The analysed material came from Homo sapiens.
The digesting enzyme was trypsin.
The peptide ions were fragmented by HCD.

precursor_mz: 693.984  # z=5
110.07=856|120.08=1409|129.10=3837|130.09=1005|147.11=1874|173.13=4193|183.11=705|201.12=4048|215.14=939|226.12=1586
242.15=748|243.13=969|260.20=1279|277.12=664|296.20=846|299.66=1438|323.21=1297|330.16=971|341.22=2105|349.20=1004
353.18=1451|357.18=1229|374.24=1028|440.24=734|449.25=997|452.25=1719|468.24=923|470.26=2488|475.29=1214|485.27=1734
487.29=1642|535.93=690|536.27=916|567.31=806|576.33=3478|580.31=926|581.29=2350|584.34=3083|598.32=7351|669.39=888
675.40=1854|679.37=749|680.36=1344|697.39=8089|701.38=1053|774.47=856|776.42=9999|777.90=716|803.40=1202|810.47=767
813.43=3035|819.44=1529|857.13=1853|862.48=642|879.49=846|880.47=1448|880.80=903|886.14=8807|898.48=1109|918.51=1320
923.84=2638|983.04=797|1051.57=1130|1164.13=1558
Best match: [Acetyl]-AKVEQVLSLEPQHELKFRGPFTDVVTTNLK - 0.90
Mods: acetylation on the N-terminus
Elemental formula: C157H253N41O47
Monoisotopic mass: 3464.8668 Da
Share of listed intensity explained: 84%
Taxon: Homo sapiens
Precursor neutral mass: 3464.884 Da
Residues whose order the peaks leave open: A1-K2, P11-Q12, E14-D23
Peak labels:
110.07: imm. H
120.08: imm. F
129.10: y1-H2O
130.09: y1-NH3
147.11: y1
173.13: internal-LS-CO
183.11: internal-LS-H2O
201.12: internal-LS
215.14: internal-LE-CO
226.12: internal-PQ
242.15: b2
243.13: internal-LE
260.20: y2
299.66: b5²⁺
323.21: b3-H2O
330.16: internal-SLE
341.22: b3
349.20: b6²⁺
357.18: internal-VEQ
374.24: y3
449.25: b8²⁺
452.25: b4-H2O
468.24: internal-LEPQ
470.26: b4
475.29: y4
485.27: internal-KVEQ
576.33: y5
580.31: b5-H2O
581.29: b5-NH3
598.32: b5
669.39: a6
675.40: y6
679.37: b6-H2O
680.36: b6-NH3
697.39: b6
701.38: y18³⁺
774.47: y7
776.42: y20³⁺
810.47: b7
819.44: y21³⁺
857.13: y22³⁺
879.49: b8-H2O
880.47: b8-NH3
886.14: y23³⁺
923.84: y24³⁺
983.04: y17²⁺
1051.57: y18²⁺
1164.13: y20²⁺